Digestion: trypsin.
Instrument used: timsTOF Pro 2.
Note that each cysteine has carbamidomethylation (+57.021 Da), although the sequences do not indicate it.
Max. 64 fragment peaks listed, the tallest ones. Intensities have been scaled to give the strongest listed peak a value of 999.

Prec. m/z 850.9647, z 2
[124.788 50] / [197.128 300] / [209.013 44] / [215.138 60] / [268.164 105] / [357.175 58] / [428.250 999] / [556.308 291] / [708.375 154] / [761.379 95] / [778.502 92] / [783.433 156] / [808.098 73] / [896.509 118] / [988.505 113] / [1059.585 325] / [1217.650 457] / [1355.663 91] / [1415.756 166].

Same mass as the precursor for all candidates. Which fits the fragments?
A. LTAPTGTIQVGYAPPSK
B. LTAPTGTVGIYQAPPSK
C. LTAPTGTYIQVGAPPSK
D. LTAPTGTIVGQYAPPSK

Answer: C
How many b and y ions match? 6 for A, 6 for B, 9 for C and 6 for D.

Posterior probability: 99%
Labelled peaks: {"b2-H2O": 197.128, "b2": 215.138, "b3-H2O": 268.164, "int(PTGT)": 357.175, "y4": 428.250, "y6": 556.308, "y14++": 708.375, "y8": 783.433, "y9": 896.509, "y10": 1059.585, "y12": 1217.650, "y14": 1415.756}